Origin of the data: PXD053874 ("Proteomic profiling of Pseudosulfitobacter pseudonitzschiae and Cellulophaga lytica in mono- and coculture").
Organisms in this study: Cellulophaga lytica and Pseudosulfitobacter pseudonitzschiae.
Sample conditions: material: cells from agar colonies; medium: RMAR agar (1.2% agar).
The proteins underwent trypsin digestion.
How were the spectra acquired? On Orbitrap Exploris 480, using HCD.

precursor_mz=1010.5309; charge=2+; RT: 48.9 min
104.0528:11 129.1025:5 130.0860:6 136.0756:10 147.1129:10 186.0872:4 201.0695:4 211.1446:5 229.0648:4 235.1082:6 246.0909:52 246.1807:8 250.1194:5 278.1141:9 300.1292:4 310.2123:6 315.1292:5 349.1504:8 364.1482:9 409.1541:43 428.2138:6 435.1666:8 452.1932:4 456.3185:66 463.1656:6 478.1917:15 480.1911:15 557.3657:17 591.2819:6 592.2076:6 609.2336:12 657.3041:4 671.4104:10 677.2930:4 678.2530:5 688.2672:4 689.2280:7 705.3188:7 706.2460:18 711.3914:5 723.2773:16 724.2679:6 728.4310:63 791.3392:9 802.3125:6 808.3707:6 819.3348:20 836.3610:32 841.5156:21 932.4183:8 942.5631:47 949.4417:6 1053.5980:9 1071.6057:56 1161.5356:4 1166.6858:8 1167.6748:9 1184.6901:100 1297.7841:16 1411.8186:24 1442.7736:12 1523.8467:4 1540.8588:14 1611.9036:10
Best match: MNYAENILETIGNTPLVK 99%
Modifications: none | Calculated mass: 2019.0347 Da | Precursor error: +6.2 ppm | Bonds covered: 15 of 17 | Source protein: Cysteine synthase (Celly_2204, F0RFQ0) | Location: 1-18 | Taxon: Cellulophaga lytica | Observed mass: 2019.047 Da
Fragment annotation: 104.0528: imm. M | 129.1025: y1-H2O | 130.0860: y1-NH3 | 136.0756: imm. Y | 147.1129: y1 | 211.1446: int. PL | 229.0648: b2-NH3 | 235.1082: int. YA | 246.0909: b2 | 246.1807: y2 | 250.1194: int. NY-CO | 278.1141: int. NY | 310.2123: int. PLV | 315.1292: int. AEN | 349.1504: int. NYA | 364.1482: int. YAE | 409.1541: b3 | 428.2138: int. AENI | 452.1932: a4 | 456.3185: y4 | 463.1656: b4-NH3 | 478.1917: int. NYAE | 480.1911: b4 | 557.3657: y5 | 592.2076: b5-NH3 | 609.2336: b5 | 671.4104: y6 | 706.2460: b6-NH3 | 723.2773: b6 | 728.4310: y7 | 808.3707: a7 | 819.3348: b7-NH3 | 836.3610: b7 | 841.5156: y8 | 932.4183: b8-NH3 | 942.5631: y9 | 949.4417: b8 | 1053.5980: y10-H2O | 1071.6057: y10 | 1161.5356: b10-H2O | 1166.6858: y11-H2O | 1184.6901: y11 | 1297.7841: y12 | 1411.8186: y13 | 1540.8588: y14 | 1611.9036: y15